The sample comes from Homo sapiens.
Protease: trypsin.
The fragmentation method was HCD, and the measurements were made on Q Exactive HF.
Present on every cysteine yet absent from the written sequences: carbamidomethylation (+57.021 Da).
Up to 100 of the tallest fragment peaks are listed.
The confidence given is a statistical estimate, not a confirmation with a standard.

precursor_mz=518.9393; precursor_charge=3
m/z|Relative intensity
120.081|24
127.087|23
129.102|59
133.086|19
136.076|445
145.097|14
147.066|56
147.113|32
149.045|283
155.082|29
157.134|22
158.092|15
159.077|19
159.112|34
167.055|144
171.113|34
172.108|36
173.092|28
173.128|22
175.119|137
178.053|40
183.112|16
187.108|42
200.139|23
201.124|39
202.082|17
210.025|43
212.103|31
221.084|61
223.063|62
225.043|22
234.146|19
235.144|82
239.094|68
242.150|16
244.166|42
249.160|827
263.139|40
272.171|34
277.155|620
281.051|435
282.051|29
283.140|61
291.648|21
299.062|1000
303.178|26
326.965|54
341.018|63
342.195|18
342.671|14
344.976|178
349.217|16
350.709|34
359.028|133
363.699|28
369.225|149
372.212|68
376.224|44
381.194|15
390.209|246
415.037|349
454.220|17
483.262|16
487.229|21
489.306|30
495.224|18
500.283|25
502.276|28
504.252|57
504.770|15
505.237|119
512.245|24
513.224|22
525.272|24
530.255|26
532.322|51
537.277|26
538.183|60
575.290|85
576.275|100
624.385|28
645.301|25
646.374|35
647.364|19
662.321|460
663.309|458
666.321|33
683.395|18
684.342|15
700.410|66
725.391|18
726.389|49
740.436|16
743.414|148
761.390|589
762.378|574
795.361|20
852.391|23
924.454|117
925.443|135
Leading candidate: LGASNSPGQPNSVK(carb)R
Estimated confidence: 0.40
Observed mass: 1553.796 Da
Ion assignments:
* 158.092 = y(1)-17
* 171.113 = b(2)
* 175.119 = y(1)
* 242.150 = b(3)
* 363.699 = y(6)-17^2
* 372.212 = y(6)^2
* 504.770 = y(9)-17^2
* 512.245 = b(6)-18
* 513.224 = b(6)-17
* 530.255 = b(6)
* 532.322 = y(4)
* 666.321 = b(8)-18
* 726.389 = y(6)-17
* 743.414 = y(6)
* 795.361 = b(9)-17